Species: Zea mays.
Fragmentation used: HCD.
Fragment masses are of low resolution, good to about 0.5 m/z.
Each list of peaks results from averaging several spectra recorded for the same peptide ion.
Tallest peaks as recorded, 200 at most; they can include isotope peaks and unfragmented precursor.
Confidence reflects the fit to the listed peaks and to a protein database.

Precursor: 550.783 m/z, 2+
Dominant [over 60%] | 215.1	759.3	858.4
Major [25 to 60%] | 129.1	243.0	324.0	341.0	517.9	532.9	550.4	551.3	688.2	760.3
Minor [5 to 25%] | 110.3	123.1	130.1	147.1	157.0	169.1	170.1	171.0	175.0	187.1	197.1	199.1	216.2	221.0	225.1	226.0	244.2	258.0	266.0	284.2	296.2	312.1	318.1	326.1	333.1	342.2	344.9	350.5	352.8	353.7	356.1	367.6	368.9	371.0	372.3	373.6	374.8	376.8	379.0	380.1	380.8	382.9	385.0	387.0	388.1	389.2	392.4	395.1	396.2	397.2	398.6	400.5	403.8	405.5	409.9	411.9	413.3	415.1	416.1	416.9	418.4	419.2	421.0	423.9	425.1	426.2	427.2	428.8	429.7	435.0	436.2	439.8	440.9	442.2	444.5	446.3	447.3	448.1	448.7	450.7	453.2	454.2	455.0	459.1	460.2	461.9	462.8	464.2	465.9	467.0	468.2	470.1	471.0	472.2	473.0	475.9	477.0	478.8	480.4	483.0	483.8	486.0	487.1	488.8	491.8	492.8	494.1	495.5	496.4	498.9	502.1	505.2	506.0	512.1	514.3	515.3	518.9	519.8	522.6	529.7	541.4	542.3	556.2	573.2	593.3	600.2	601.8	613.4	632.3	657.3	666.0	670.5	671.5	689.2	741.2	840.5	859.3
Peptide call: EIVADTTSHK
P(correct): 99%
Modifications: none; Chemical formula: C46H77N13O18; Calculated mass: 1099.5510 Da; Explained intensity: 28%; Bonds covered: 8 of 9; Stretches of unproven order: E1-I2
Fragment assignments: 129.1: y1-H2O; 147.1: y1; 215.1: a2; 225.1: b2-H2O; 243.0: b2; 284.2: y2; 324.0: b3-H2O; 342.2: b3; 371.0: y3; 413.3: b4; 472.2: y4; 573.2: y5; 688.2: y6; 689.2: y6 iso1; 759.3: y7; 760.3: y7 iso1; 840.5: y8-H2O; 858.4: y8; 859.3: y8 iso1